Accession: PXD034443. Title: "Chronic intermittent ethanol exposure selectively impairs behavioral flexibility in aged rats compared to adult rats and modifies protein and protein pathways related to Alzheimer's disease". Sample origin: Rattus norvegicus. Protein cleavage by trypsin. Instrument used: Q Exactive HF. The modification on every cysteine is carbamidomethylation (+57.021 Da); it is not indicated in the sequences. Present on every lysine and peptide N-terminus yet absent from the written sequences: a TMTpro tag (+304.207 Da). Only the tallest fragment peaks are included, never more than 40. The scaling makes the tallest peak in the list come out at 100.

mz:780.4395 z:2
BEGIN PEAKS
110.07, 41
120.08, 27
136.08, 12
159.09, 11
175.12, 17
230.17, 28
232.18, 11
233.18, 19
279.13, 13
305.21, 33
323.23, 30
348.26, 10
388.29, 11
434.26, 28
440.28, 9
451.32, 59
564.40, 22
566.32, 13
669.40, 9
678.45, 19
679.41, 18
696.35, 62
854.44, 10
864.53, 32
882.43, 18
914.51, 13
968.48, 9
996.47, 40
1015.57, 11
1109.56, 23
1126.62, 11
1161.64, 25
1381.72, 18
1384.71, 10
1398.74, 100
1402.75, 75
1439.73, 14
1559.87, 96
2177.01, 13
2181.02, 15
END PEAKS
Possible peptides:
- EFDWNLK	99%
Modifications: only the fixed ones | Calculated monoisotopic mass: 1558.8641 Da | Mass error: +0.2 ppm | Backbone bonds with an ion: 5 of 6 | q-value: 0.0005 | Measured neutral mass: 1558.864 Da
Peak annotations: 120.08: imm. F | 159.09: imm. W | 305.21: whole tag | 434.26: b1+ | 451.32: y1+ | 564.40: y2+ | 678.45: y3+ | 696.35: b3+ | 854.44: a4+ | 864.53: y4+ | 882.43: b4+ | 968.48: a5+ | 996.47: b5+ | 1109.56: b6+ | 1126.62: y6+ | 1559.87: prec+